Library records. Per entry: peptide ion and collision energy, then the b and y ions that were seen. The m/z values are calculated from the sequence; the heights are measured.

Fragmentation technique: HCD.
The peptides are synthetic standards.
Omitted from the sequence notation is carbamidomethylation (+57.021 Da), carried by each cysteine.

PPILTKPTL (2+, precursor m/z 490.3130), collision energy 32
132.102	11	y1
195.113	14	b2
233.150	14	y2
308.197	20	b3
325.715	6	b6++
330.202	72	y3
374.242	15	b7++
421.281	27	b4
424.766	21	b8++
441.787	100	y8++
458.297	25	y4
522.329	16	b5
559.345	31	y5
650.424	61	b6
672.429	83	y6
747.476	1	b7
785.513	31	y7
848.524	2	b8
882.566	36	y8

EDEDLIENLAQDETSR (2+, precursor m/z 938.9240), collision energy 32
175.119	6	y1
245.077	27	b2
262.151	6	y2
363.199	12	y3
374.119	5	b3
489.146	25	b4
492.241	23	y4
602.230	27	b5
607.268	20	y5
715.314	6	b6
735.327	24	y6
806.364	67	y7
844.357	2	b7
919.448	24	y8
958.400	2	b8
1033.491	48	y9
1071.484	3	b9
1162.533	100	y10
1275.618	50	y11
1388.702	9	y12
1503.729	5	y13

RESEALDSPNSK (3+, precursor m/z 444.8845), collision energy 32
147.113	6	y1
223.124	3	y4++
234.145	14	y2
251.616	1	b4++
266.640	2	y5++
286.151	3	b2
348.188	10	y3
373.183	7	b3
445.241	67	y4
502.226	66	b4
532.273	28	y5
573.263	100	b5
647.299	43	y6
686.347	8	b6
760.384	5	y7
801.374	8	b7

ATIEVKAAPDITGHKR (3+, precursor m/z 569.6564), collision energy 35
173.092	28	b2
175.119	35	y1
220.640	7	y3++
249.151	12	y4++
299.675	27	y5++
303.214	13	y2
356.217	21	y6++
357.213	5	b7++
413.730	4	y7++
415.219	20	b4
440.273	13	y3
462.257	60	y8++
497.294	62	y4
497.775	20	y9++
498.772	1	b10++
514.287	8	b5
533.294	17	y10++
597.341	52	y11++
598.342	100	y5
642.382	4	b6
646.875	22	y12++
711.426	47	y6
713.419	16	b7
766.925	15	b15++
767.939	15	y14++
784.456	17	b8
818.462	2	y15++
826.453	22	y7
923.506	92	y8
994.543	34	y9
996.536	17	b10
1065.580	44	y10
1109.620	2	b11
1193.675	7	y11

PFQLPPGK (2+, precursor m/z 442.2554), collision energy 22
147.113	10	y1
204.134	5	y2
245.128	49	b2
301.187	15	y3
373.187	52	b3
393.729	10	y7++
398.240	100	y4
486.271	34	b4
511.324	42	y5
583.324	9	b5
639.382	72	y6
680.377	2	b6
737.398	6	b7
786.451	45	y7

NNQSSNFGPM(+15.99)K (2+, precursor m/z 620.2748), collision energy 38
147.113	45	y1
229.093	58	b2
294.148	18	y2
357.152	21	b3
391.201	74	y3
448.222	100	y4
595.291	40	y5
709.334	16	y6
796.366	29	y7
883.398	49	y8
1011.456	6	y9

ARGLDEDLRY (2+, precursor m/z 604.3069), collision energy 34
182.081	23	y1
228.146	8	b2
285.167	1	b3
338.182	5	y2
379.177	2	b7++
398.251	2	b4
451.266	100	y3
513.278	29	b5
513.770	12	b9++
566.293	4	y4
642.321	7	b6
695.336	12	y5
757.348	98	b7
810.363	6	y6
870.432	6	b8
923.447	2	y7
980.468	17	y8

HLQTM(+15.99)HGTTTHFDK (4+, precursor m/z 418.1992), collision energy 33
147.113	74	y1
240.632	5	b4++
251.150	100	b2
262.140	56	y2
273.637	30	y4++
348.502	26	y9+++
374.685	6	y6++
379.209	26	b3
382.679	13	b6++
409.208	76	y3
411.190	8	b7++
453.719	21	y8++
461.714	8	b8++
480.257	26	b4
522.249	38	y9++
546.267	31	y4
627.292	19	b5
646.290	8	y11++
647.315	16	y5
748.362	19	y6
906.432	21	y8

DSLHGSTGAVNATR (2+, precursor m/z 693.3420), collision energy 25
453.209	43	b4
535.771	100	y11++
592.313	14	y12++
635.829	14	y13++
688.374	14	y7
876.453	14	y9
933.475	86	y10

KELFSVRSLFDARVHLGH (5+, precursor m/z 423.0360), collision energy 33
156.077	100	y1
213.098	31	y2
232.124	2	y4++
258.145	5	b2
263.821	71	y7+++
281.658	2	y5++
326.182	15	y3
351.186	1	y9+++
371.229	8	b3
395.228	38	y7++
430.753	2	b7++
452.741	12	y8++
463.241	3	y4
474.269	5	b8++
502.948	3	y13+++
518.297	2	b4
526.275	6	y9++
530.811	2	b9++
531.958	14	y14+++
562.310	2	y5
580.981	11	y15+++
626.333	2	y11++
661.859	1	b11++

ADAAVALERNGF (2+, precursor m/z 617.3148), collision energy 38
166.086	4	y1
187.071	33	b2
223.108	2	y2
258.108	100	b3
329.146	37	b4
337.151	1	y3
428.214	6	b5
453.246	2	y8++
493.252	11	y4
499.251	2	b6
622.294	13	y5
735.378	20	y6
806.416	55	y7
905.484	23	y8
976.521	7	y9
1047.558	3	y10

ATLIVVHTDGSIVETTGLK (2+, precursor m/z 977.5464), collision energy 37
147.113	45	y1
173.092	21	b2
260.197	17	y2
286.176	83	b3
317.218	38	y3
399.260	100	b4
418.266	40	y4
498.329	38	b5
519.314	50	y5
597.397	10	b6
648.356	36	y6
679.352	19	y13++
734.456	12	b7
747.425	29	y7
835.504	5	b8
860.509	7	y8
1004.562	31	y10
1007.552	2	b10
1094.584	10	b11
1119.589	26	y11
1207.668	7	b12
1220.637	43	y12
1306.737	12	b13
1357.696	40	y13
1435.779	5	b14
1555.833	14	y15